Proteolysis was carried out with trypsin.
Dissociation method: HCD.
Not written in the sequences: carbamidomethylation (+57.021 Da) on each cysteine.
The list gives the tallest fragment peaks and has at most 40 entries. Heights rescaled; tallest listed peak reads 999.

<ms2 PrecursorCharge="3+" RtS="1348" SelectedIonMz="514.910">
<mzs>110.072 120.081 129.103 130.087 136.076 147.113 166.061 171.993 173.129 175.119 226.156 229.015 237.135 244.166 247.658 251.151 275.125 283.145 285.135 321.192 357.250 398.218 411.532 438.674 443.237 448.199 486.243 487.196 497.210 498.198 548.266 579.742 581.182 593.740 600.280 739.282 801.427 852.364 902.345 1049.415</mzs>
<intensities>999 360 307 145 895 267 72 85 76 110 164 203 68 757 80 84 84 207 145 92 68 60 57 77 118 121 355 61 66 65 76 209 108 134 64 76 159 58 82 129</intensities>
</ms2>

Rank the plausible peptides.
* YFHHN[Deamidated]SDFHIPK, 99%

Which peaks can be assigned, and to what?
imm(H) = 110.072, imm(F) = 120.081, y1-H2O+ = 129.103, y1-NH3+ = 130.087, imm(Y) = 136.076, y1+ = 147.113, y2-H2O+ = 226.156, y2+ = 244.166, y4++ = 247.658, int HI = 251.151, int HH = 275.125, a2+ = 283.145, int FH = 285.135, y5++ = 321.192, y3+ = 357.250, int FHI = 398.218, y10+++ = 411.532, b3+ = 448.199, int SDFH = 487.196, y9++ = 548.266, b9++ = 593.740, b7+ = 902.345, b8+ = 1049.415